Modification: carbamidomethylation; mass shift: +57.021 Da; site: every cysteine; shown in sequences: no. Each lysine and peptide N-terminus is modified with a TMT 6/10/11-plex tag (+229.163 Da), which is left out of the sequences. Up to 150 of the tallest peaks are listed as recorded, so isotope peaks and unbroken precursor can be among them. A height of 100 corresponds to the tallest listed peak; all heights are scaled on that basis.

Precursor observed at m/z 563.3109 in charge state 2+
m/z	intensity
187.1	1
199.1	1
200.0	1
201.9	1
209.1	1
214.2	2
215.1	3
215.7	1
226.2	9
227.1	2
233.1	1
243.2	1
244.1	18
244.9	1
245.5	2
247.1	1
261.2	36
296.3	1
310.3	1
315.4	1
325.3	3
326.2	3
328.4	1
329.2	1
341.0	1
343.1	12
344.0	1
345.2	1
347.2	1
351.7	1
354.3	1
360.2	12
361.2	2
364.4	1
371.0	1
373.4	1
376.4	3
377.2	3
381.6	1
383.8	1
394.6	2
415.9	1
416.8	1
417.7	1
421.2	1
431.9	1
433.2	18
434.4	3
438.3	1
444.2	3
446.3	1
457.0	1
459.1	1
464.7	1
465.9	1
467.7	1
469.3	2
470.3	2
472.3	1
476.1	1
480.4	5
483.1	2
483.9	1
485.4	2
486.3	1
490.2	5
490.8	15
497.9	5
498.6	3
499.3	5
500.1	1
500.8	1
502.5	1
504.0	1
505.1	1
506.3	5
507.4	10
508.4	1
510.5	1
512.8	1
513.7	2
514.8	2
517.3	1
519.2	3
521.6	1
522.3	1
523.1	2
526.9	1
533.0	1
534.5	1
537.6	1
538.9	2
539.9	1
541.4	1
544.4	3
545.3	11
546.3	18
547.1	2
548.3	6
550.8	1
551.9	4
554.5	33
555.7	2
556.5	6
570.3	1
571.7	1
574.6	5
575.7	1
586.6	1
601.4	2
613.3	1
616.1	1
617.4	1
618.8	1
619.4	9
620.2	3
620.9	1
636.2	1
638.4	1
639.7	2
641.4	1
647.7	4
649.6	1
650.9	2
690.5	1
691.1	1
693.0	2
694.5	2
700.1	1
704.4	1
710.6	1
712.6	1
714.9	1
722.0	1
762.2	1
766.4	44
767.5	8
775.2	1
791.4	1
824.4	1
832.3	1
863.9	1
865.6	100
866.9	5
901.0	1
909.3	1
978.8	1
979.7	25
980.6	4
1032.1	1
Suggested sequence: FELFVNQ [99%]
Mods: only the fixed ones
Mass error: +0.3 ppm
Share of listed intensity explained: 51%
Backbone bonds with an ion: 5 of 6
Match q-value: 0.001
From protein: Lysine--tRNA ligase (PAPYR_3512, A0ABQ8UMQ7)
Protein positions: 500-506
Termini: one end was not made by the enzyme
Order taken from the database: F1-E2
Fragment annotation: [(244.1, "y2-NH3"), (261.2, "y2"), (360.2, "y3"), (361.2, "y3 isotope"), (506.3, "b2"), (507.4, "y4"), (508.4, "y4 isotope"), (554.5, "prec-H2O²⁺"), (619.4, "b3"), (766.4, "b4"), (767.5, "b4 isotope"), (865.6, "b5"), (979.7, "b6"), (980.6, "b6 isotope")]

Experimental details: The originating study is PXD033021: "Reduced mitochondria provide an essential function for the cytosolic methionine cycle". The biological material was derived from Paratrimastix pyriformis. Recorded for this sample: material: cells; tmt channels: differential centrifugation subcellular fractions (LOPIT). The proteins underwent trypsin digestion. Acquisition: CID on Orbitrap Fusion. Fragments were measured at unit resolution, so match them within 0.5 m/z.